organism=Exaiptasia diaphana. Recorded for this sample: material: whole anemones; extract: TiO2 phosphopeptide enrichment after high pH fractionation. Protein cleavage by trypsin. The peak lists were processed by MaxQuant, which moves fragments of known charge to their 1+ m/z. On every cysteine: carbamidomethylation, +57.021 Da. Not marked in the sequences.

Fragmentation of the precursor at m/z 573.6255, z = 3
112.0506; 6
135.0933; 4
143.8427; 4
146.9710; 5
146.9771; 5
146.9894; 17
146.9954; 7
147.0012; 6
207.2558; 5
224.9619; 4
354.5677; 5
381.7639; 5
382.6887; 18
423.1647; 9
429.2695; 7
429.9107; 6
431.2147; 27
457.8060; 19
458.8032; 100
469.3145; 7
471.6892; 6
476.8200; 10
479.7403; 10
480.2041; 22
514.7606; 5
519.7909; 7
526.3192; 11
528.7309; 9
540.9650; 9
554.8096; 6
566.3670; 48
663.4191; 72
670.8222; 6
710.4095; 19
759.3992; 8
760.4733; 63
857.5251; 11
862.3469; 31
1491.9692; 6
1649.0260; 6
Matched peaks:
y6	663.42
y7	760.47
y5	566.37
b8	862.35
b9-H3PO4++	431.21
b9++	480.20
y14-H3PO4++	710.41
b8-H3PO4++	382.69
y8	857.53
y10++	526.32
b10-H3PO4++	479.74
b10++	528.73
prec-H3PO4+++	540.97
b8-NH3++	423.16
y14++	759.40
y4	469.31
y8++	429.27
b9-NH3++	471.69
Peptide call: SNS(ph)GNKPPPPPPPPKK
Estimated probability: 0.90
Other possibilities: n/a
Monoisotopic mass: 1717.8553 Da
Mass error: -0.3 ppm
Matched intensity: 61%
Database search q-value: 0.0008
Taxon: Exaiptasia diaphana
Order not fixed by the main ion series: S1-N2, S3-K6, P13-K16